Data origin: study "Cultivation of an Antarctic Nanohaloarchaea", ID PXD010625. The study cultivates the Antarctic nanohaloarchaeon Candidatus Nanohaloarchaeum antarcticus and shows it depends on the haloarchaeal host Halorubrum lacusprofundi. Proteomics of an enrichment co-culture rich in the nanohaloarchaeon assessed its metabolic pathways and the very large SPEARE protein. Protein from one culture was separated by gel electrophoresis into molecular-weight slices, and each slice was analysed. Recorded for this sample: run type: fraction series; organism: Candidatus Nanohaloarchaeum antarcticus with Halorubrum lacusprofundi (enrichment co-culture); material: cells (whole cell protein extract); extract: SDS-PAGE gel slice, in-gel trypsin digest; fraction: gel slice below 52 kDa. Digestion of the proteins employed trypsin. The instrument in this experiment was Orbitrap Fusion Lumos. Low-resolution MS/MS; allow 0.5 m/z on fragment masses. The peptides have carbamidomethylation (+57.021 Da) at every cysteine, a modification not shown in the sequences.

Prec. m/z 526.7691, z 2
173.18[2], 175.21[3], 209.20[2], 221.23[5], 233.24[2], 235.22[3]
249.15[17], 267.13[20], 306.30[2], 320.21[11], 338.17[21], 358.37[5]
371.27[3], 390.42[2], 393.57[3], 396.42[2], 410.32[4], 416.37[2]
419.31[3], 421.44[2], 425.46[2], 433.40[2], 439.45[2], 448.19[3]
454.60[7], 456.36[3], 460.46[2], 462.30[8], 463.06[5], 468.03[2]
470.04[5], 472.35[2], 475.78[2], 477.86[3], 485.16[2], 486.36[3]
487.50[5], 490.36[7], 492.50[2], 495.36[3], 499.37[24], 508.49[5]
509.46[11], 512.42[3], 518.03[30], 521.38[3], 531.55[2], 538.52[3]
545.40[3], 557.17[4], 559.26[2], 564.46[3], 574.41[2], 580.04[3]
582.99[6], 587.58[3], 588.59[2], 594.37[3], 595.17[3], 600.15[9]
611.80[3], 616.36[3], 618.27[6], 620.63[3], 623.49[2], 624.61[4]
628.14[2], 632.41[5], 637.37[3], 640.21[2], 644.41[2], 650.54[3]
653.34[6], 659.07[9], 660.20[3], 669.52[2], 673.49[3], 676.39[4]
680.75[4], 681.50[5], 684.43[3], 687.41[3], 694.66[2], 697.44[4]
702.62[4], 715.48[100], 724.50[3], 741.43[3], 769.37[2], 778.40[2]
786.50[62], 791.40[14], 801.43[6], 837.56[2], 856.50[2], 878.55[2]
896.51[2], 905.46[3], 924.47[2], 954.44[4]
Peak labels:
175.21 y1
419.31 y3
490.36 y4
715.48 y6
786.50 y7
267.13 b2
338.17 b3
878.55 b8
249.15 b2-H2O
320.21 b3-H2O
616.36 b6-H2O
518.03 precursor-H2O^2
Assignment: EHAPQALMR [almost certain]
Formula: C44H73N15O13S | Theoretical neutral mass: 1051.5233 Da | Precursor mass error: +0.3 ppm | Explained intensity: 46% | Backbone bonds with an ion: 5 of 8 | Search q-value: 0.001 | Neutral mass: 1051.524 Da | Order not fixed by the main ion series: E1-H2, P4-Q5, L7-M8